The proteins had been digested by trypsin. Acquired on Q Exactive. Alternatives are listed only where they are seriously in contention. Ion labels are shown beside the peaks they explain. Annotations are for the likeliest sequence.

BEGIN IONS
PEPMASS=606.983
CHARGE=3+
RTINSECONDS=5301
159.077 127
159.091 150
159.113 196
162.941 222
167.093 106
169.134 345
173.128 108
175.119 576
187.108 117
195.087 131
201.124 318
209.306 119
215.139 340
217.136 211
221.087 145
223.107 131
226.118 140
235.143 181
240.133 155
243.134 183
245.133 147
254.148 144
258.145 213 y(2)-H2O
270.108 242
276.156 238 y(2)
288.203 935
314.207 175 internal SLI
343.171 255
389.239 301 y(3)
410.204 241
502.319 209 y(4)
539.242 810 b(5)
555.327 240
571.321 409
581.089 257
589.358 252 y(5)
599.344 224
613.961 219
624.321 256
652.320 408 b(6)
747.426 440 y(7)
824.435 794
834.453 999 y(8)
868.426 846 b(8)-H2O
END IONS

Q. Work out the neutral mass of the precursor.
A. 1817.927 Da, which is the difference m/z − 1.00728 multiplied by 3.

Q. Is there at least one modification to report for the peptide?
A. No modification to report.

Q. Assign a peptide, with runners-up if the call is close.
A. VNMHGIFSVSSASLIEK
Confidence: confident
Lower-ranked matches: none found

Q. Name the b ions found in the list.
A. b5 and b6.

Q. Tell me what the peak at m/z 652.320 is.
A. The peak at m/z 652.320 belongs to b(6), i.e. the first 6 residues (VNMHGI), charge 1+.

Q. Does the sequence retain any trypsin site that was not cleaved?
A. Zero.